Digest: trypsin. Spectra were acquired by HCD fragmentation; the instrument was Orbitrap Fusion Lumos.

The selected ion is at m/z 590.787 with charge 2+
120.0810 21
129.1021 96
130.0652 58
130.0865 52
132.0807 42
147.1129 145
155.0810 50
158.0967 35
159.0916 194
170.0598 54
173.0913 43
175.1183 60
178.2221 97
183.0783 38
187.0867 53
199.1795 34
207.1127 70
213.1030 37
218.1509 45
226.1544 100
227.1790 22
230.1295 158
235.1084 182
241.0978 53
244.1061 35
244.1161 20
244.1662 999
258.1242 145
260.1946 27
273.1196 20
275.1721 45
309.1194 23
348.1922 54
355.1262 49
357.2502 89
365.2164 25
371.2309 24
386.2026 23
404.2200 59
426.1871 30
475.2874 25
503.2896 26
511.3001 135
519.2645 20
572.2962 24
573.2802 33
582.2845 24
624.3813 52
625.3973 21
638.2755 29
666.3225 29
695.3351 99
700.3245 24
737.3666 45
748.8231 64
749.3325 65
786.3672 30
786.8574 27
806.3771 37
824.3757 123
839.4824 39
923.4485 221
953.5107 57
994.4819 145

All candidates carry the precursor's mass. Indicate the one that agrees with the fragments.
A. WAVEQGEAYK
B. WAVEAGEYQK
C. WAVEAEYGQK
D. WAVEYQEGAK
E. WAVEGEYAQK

D fits best. Matched fragment ions of the b and y series: 6 for A, 7 for B, 7 for C, 9 for D and 7 for E.

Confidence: 0.99
Interpreted peaks:
- 129.1021: y(1)-H2O
- 130.0865: y(1)-NH3
- 147.1129: y(1)
- 159.0916: immonium W
- 218.1509: y(2)
- 230.1295: a(2)
- 258.1242: b(2)
- 275.1721: y(3)
- 386.2026: y(4)-H2O
- 404.2200: y(4)
- 695.3351: y(6)
- 806.3771: y(7)-H2O
- 824.3757: y(7)
- 923.4485: y(8)
- 994.4819: y(9)